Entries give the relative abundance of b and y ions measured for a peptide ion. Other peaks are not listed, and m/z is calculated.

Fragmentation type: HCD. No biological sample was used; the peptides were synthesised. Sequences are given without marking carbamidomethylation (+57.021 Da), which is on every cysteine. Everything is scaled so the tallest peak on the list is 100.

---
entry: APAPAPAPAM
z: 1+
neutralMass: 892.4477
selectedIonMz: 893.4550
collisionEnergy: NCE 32
peaks:
  822.418: 3  # y9
  744.404: 6  # b9
  725.365: 8  # y8
  654.328: 37  # y7
  576.314: 31  # b7
  557.275: 7  # y6
  505.277: 15  # b6
  486.238: 68  # y5
  408.224: 51  # b5
  389.185: 7  # y4
  337.187: 79  # b4
  318.148: 100  # y3
  240.134: 26  # b3
  221.095: 2  # y2
  169.097: 40  # b2

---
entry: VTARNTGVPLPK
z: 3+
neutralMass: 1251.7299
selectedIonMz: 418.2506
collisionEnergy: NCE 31
peaks:
  825.483: 1  # y8
  799.442: 6  # b8
  700.374: 43  # b7
  643.352: 1  # b6
  610.392: 3  # y6
  577.338: 27  # y11²⁺
  553.371: 1  # y5
  542.305: 2  # b5
  526.814: 13  # y10²⁺
  491.296: 1  # y9²⁺
  454.302: 22  # y4
  428.262: 2  # b4
  357.250: 5  # y3
  350.690: 2  # b7²⁺
  244.166: 100  # y2
  227.655: 9  # y4²⁺
  201.123: 6  # b2
  147.113: 11  # y1

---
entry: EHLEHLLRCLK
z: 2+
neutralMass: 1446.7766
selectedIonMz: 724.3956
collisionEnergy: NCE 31
peaks:
  1181.682: 71  # y9
  1068.598: 29  # y8
  939.556: 78  # y7
  659.874: 93  # y10²⁺
  651.343: 30  # b10²⁺
  594.801: 31  # b9²⁺
  591.345: 99  # y9²⁺
  380.193: 89  # b3
  267.109: 100  # b2
  147.113: 29  # y1

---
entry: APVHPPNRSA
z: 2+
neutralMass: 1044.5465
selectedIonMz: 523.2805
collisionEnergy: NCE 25
peaks:
  877.464: 6  # y8
  778.395: 7  # y7
  641.337: 100  # y6
  544.284: 6  # y5
  487.762: 15  # y9²⁺
  478.757: 5  # b9²⁺
  405.224: 45  # b4
  389.701: 37  # y7²⁺
  321.172: 4  # y6²⁺
  169.097: 5  # b2

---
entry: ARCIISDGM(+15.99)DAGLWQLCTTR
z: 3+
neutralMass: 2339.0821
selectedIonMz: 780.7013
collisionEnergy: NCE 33
peaks:
  1376.630: 15  # b13
  1263.546: 18  # b12
  1205.609: 11  # y10
  1134.572: 46  # y9
  1077.551: 15  # y8
  1020.460: 5  # b9
  964.467: 100  # y7
  873.425: 17  # b8
  816.403: 27  # b7
  781.858: 22  # b14²⁺
  778.388: 69  # y6
  701.376: 12  # b6
  650.329: 55  # y5
  632.276: 3  # b12²⁺
  614.344: 39  # b5
  568.247: 12  # b10²⁺
  537.245: 45  # y4
  501.260: 15  # b4
  482.737: 6  # y7²⁺
  437.216: 4  # b8²⁺
  377.214: 18  # y3
  276.167: 11  # y2
  175.119: 19  # y1

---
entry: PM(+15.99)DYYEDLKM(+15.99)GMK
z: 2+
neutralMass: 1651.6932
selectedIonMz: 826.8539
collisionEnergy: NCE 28
peaks:
  1408.612: 56  # y11
  1293.585: 23  # y10
  1130.522: 59  # y9
  967.459: 15  # y8
  930.319: 45  # b7
  838.416: 43  # y7
  778.328: 24  # y12²⁺
  723.389: 24  # y6
  610.305: 18  # y5
  523.186: 46  # b4
  482.210: 23  # y4
  360.122: 59  # b3
  245.095: 100  # b2
  147.113: 15  # y1

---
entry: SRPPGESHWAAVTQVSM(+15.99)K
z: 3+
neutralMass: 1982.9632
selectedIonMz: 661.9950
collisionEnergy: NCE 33
peaks:
  1034.480: 12  # b9
  950.498: 30  # y9
  879.460: 28  # y8
  848.401: 100  # b8
  808.423: 21  # y7
  802.402: 14  # b15²⁺
  752.868: 18  # b14²⁺
  711.342: 51  # b7
  709.355: 20  # y6
  688.839: 14  # b13²⁺
  638.315: 30  # b12²⁺
  624.310: 34  # b6
  588.781: 80  # b11²⁺
  553.262: 89  # b10²⁺
  517.744: 73  # b9²⁺
  480.249: 17  # y4
  424.704: 53  # b8²⁺
  381.180: 24  # y3
  294.148: 24  # y2
  244.140: 22  # b2
  147.113: 73  # y1

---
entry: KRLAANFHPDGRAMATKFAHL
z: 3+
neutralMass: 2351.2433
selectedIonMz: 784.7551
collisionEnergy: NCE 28
peaks:
  1150.612: 39  # b10
  1042.552: 51  # b19²⁺
  1007.034: 14  # b18²⁺
  989.524: 38  # y9
  938.532: 17  # b8
  933.499: 39  # b17²⁺
  776.396: 35  # y14²⁺
  682.371: 19  # b12²⁺
  601.827: 71  # y11²⁺
  575.809: 10  # b10²⁺
  487.266: 15  # y4
  469.770: 14  # b8²⁺
  340.198: 17  # y3
  285.203: 7  # b2
  269.161: 100  # y2
  132.102: 8  # y1

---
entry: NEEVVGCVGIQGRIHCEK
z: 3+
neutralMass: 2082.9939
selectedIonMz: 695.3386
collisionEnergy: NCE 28
peaks:
  1296.684: 2  # y11
  1197.616: 5  # y10
  1027.510: 3  # y8
  920.961: 60  # y16²⁺
  899.452: 5  # y7
  856.440: 47  # y15²⁺
  806.906: 100  # y14²⁺
  757.372: 87  # y13²⁺
  728.861: 10  # y12²⁺
  686.329: 14  # y5
  648.846: 5  # y11²⁺
  599.311: 10  # y10²⁺
  573.245: 4  # y4
  472.204: 13  # b4
  436.186: 8  # y3
  373.135: 28  # b3
  244.093: 29  # b2
  147.113: 6  # y1

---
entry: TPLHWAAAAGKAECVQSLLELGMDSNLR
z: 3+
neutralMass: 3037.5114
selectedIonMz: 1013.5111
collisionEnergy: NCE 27
peaks:
  1475.752: 18  # y13
  1347.694: 29  # y12
  1295.641: 17  # y24²⁺
  1260.662: 17  # y11
  1202.602: 12  # y23²⁺
  1167.083: 9  # y22²⁺
  1152.594: 9  # b22²⁺
  1147.578: 50  # y10
  1131.564: 20  # y21²⁺
  1124.083: 15  # b21²⁺
  1067.541: 21  # b20²⁺
  1034.494: 56  # y9
  1003.020: 17  # b19²⁺
  976.500: 10  # b10
  946.478: 34  # b18²⁺
  919.478: 26  # b9
  905.451: 51  # y8
  889.936: 17  # b17²⁺
  848.441: 23  # b8
  846.420: 22  # b16²⁺
  792.367: 100  # y7
  782.390: 13  # b15²⁺
  777.404: 18  # b7
  735.345: 17  # y6
  732.856: 10  # b14²⁺
  706.367: 20  # b6
  652.841: 8  # b13²⁺
  635.330: 16  # b5
  604.305: 13  # y5
  489.278: 28  # y4
  449.251: 35  # b4
  288.203: 7  # y2
  199.108: 5  # b2
  175.119: 15  # y1

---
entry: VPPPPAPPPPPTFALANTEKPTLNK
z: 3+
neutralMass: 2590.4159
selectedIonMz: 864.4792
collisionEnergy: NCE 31
peaks:
  1741.948: 3  # y16
  1644.896: 5  # y15
  1446.795: 4  # y13
  1299.727: 10  # y12
  1228.690: 18  # y11
  1198.155: 8  # y23²⁺
  1149.628: 29  # y22²⁺
  1115.605: 43  # y10
  1101.102: 15  # y21²⁺
  1052.575: 5  # y20²⁺
  1044.588: 41  # b11
  1044.568: 41  # y9
  1017.057: 100  # y19²⁺
  968.531: 49  # y18²⁺
  930.525: 18  # y8
  920.004: 46  # y17²⁺
  871.478: 12  # y16²⁺
  829.478: 20  # y7
  822.951: 5  # y15²⁺
  723.901: 4  # y13²⁺
  700.435: 21  # y6
  650.367: 7  # y12²⁺
  614.848: 13  # y11²⁺
  572.340: 68  # y5
  559.324: 14  # b6
  558.306: 18  # y10²⁺
  522.788: 14  # y9²⁺
  488.287: 4  # b5
  465.766: 3  # y8²⁺
  391.234: 6  # b4
  374.240: 5  # y3
  350.721: 2  # y6²⁺
  294.181: 10  # b3
  261.156: 27  # y2
  197.128: 43  # b2
  147.113: 17  # y1

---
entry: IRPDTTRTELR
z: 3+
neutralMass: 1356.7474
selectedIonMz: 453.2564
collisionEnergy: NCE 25
peaks:
  684.367: 1  # b6
  592.325: 16  # b10²⁺
  583.320: 4  # b5
  544.788: 55  # y9²⁺
  535.783: 70  # b9²⁺
  518.293: 8  # y4
  496.262: 1  # y8²⁺
  482.272: 48  # b4
  471.262: 2  # b8²⁺
  438.749: 100  # y7²⁺
  420.738: 6  # b7²⁺
  417.246: 2  # y3
  388.225: 1  # y6²⁺
  292.164: 1  # b5²⁺
  288.203: 39  # y2
  270.192: 8  # b2
  259.650: 1  # y4²⁺
  175.119: 10  # y1

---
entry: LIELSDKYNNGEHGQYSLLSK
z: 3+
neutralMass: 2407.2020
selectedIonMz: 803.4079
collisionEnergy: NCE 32
peaks:
  1609.760: 8  # y14
  1446.697: 10  # y13
  1376.669: 12  # b12
  1332.654: 6  # y12
  1218.611: 15  # y11
  1161.590: 5  # y10
  1148.066: 7  # y20²⁺
  1091.524: 90  # y19²⁺
  1088.039: 9  # b19²⁺
  1076.562: 4  # b9
  1032.547: 28  # y9
  1031.497: 13  # b18²⁺
  1027.003: 44  # y18²⁺
  974.955: 18  # b17²⁺
  970.461: 63  # y17²⁺
  931.439: 15  # b16²⁺
  926.945: 25  # y16²⁺
  895.488: 41  # y8
  869.431: 29  # y15²⁺
  849.908: 10  # b15²⁺
  838.467: 6  # y7
  805.384: 27  # y14²⁺
  785.878: 8  # b14²⁺
  757.368: 11  # b13²⁺
  723.852: 8  # y13²⁺
  710.408: 14  # y6
  666.831: 9  # y12²⁺
  609.809: 9  # y11²⁺
  556.334: 3  # b5
  547.345: 17  # y5
  516.777: 42  # y9²⁺
  469.302: 11  # b4
  460.313: 10  # y4
  356.218: 73  # b3
  347.229: 33  # y3
  234.145: 85  # y2
  227.175: 100  # b2
  147.113: 43  # y1

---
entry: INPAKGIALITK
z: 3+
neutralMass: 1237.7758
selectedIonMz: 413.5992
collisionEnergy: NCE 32
peaks:
  914.603: 32  # y9
  878.546: 3  # b9
  843.566: 48  # y8
  765.462: 11  # b8
  715.471: 96  # y7
  658.450: 11  # y6
  581.341: 3  # b6
  563.353: 12  # y11²⁺
  545.366: 41  # y5
  506.332: 90  # y10²⁺
  474.329: 25  # y4
  457.805: 18  # y9²⁺
  422.287: 36  # y8²⁺
  396.224: 1  # b4
  361.245: 42  # y3
  248.160: 100  # y2
  237.668: 3  # y4²⁺
  228.134: 50  # b2
  181.126: 2  # y3²⁺
  147.113: 47  # y1